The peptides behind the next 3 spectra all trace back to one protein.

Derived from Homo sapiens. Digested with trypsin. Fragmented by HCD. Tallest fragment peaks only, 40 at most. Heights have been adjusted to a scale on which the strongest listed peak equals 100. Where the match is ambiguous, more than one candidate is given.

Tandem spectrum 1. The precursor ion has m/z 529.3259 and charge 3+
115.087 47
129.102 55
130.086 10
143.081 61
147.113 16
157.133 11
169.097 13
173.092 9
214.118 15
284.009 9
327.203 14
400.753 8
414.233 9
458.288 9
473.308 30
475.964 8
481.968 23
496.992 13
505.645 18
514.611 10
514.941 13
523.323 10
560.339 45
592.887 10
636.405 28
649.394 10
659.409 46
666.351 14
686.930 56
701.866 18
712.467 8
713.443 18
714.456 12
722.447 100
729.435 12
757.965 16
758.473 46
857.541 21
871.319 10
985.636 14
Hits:
* AAATSAKKVVVSPTKK - 0.99
Explained peaks:
| m/z | ion |
|---|---|
| 115.09 | a2 |
| 129.10 | y1-18 |
| 130.09 | y1-17 |
| 143.08 | b2 |
| 147.11 | y1 |
| 173.09 | int AT |
| 214.12 | b3 |
| 327.20 | int PTK |
| 414.23 | int SPTK |
| 458.29 | y13^3 |
| 473.31 | y4 |
| 481.97 | y14^3 |
| 505.65 | y15^3 |
| 523.32 | prec-18^3 |
| 560.34 | y5 |
| 592.89 | y11^2 |
| 636.41 | y12^2 |
| 659.41 | y6 |
| 686.93 | y13^2 |
| 713.44 | y14-18^2 |
| 722.45 | y14^2 |
| 757.97 | y15^2 |
| 758.47 | y7 |
| 857.54 | y8 |
| 985.64 | y9 |

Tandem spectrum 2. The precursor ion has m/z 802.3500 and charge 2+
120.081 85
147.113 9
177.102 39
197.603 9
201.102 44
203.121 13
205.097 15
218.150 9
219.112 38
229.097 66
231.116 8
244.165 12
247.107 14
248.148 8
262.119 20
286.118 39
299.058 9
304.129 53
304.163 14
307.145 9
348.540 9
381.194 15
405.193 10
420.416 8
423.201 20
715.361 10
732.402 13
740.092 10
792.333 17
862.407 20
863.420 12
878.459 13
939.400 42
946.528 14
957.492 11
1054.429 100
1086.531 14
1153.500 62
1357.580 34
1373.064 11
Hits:
* [Acetyl]-GFGFVDFNSEEDAK - 0.99
Explained peaks:
| m/z | ion |
|---|---|
| 120.08 | Imm-F |
| 147.11 | y1 |
| 177.10 | int FG-28 |
| 205.10 | int FG |
| 218.15 | y2 |
| 219.11 | a2 |
| 229.10 | b2-18 |
| 247.11 | b2 |
| 262.12 | int FN |
| 286.12 | b3-18 |
| 304.13 | b3 |
| 304.16 | int GFV |
| 792.33 | y7 |
| 939.40 | y8 |
| 1054.43 | y9 |
| 1153.50 | y10 |
| 1357.58 | y12 |

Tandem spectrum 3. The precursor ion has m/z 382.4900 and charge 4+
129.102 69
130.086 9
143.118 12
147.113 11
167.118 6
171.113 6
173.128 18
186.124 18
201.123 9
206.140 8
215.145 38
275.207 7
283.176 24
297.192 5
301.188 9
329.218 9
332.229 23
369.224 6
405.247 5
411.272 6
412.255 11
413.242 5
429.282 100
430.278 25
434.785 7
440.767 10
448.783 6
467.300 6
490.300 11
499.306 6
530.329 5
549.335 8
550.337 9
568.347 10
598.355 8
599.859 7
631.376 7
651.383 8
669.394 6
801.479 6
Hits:
* KTVTPAKAVTTPGKK - 0.90
Explained peaks:
| m/z | ion |
|---|---|
| 129.10 | y1-18 |
| 130.09 | y1-17 |
| 143.12 | int AV-28 |
| 147.11 | y1 |
| 171.11 | int AV |
| 173.13 | int TV-28 |
| 186.12 | int GK |
| 201.12 | int TV |
| 215.15 | y4^2 |
| 275.21 | y2 |
| 283.18 | int PGK |
| 297.19 | int PAK |
| 329.22 | b3 |
| 332.23 | y3 |
| 411.27 | y4-18 |
| 412.26 | b4-18 |
| 413.24 | b4-17 |
| 429.28 | y4 |
| 448.78 | b9^2 |
| 467.30 | int PAKAV |
| 490.30 | b10-18^2 |
| 499.31 | b10^2 |
| 530.33 | y5 |
| 549.34 | y11^2 |
| 568.35 | int PAKAVT |
| 598.36 | b6 |
| 599.86 | y12^2 |
| 631.38 | y6 |
| 801.48 | y8 |

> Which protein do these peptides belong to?
Nucleolin (NCL, P19338).

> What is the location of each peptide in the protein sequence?
AAATSAKKVVVSPTKK (56-71), KTVTPAKAVTTPGKK (96-110), GFGFVDFNSEEDAK (611-624).

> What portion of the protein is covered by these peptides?
Covered residues: 45/710 (6%).